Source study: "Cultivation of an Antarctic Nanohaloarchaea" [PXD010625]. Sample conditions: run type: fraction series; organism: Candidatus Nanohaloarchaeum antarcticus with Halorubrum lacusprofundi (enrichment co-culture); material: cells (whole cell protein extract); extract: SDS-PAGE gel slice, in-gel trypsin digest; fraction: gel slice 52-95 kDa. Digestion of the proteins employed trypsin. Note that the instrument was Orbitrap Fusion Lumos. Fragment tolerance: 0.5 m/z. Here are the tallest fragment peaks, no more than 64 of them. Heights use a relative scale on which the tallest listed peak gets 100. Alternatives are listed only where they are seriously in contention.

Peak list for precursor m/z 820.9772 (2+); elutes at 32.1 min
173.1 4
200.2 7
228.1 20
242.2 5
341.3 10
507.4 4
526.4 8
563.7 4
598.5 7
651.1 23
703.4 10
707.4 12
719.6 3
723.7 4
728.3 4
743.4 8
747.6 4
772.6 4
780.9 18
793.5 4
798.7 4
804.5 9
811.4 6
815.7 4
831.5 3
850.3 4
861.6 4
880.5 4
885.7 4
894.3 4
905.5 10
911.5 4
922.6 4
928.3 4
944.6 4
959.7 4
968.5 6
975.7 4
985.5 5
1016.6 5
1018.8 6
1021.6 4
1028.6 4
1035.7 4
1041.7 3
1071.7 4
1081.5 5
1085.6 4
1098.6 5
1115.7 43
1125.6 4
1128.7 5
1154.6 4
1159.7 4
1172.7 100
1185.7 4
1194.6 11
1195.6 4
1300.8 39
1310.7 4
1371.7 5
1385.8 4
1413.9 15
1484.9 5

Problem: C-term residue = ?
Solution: Arginine, R.

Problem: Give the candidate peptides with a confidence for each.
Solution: (+57.02)-VAIKGPLTTPVGAGFR (very likely, 85%)

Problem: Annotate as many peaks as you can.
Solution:
* 507.4 = y5
* 703.4 = y7
* 804.5 = y8
* 905.5 = y9
* 1115.7 = y11
* 1172.7 = y12
* 1300.8 = y13
* 651.1 = y13++
* 1413.9 = y14
* 707.4 = y14++
* 1484.9 = y15
* 228.1 = b2
* 341.3 = b3
* 526.4 = b5
* 1035.7 = b10
* 1098.6 = y11-NH3
* 1154.6 = y12-H2O
* 719.6 = b7-NH3
* 200.2 = a2